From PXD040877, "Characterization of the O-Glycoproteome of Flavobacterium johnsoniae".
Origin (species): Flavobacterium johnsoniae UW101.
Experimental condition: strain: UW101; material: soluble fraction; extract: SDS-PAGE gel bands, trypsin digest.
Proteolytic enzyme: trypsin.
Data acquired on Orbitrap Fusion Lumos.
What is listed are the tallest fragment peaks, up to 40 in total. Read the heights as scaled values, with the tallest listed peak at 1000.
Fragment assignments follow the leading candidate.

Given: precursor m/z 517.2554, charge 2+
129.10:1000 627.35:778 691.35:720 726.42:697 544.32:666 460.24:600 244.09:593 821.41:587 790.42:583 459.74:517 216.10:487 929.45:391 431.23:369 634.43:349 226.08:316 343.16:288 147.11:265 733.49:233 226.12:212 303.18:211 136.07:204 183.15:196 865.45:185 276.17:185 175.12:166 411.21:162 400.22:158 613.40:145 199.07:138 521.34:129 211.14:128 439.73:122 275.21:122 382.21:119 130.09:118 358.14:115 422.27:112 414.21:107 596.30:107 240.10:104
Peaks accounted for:
- 175.12: y1 +R
- 303.18: y2 +Q
- 431.23: y3 +Q
- 544.32: y4 +L
- 691.35: y5 +M(+15.99)
- 790.42: y6 +V
- 460.24: y7++ +E
- 244.09: b2 +NE
- 343.16: b3 +V
- 414.21: y3-NH3
- 627.35: y5-CH4SO
- 726.42: y6-CH4SO
- 226.08: b2-H2O
- 216.10: a2
Sequence: NEVM(+15.99)LQQR - 0.99
Modified residues: oxidation on M4; Chemical formula: C41H72N14O15S; Theoretical neutral mass: 1032.5022 Da; Mass error: -5.8 ppm; Matched intensity: 52%; Cleavages seen: 7 of 7; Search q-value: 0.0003; Measured neutral mass: 1032.496 Da; Order taken from the database: none
Further peaks fit a co-eluting peptide: GDKVIVFKK, 2+, precursor 517.32. Ions: y1 147.11, y2 275.21, b4 400.22, y3 422.27, y4 521.34, y5 634.43, y6 733.49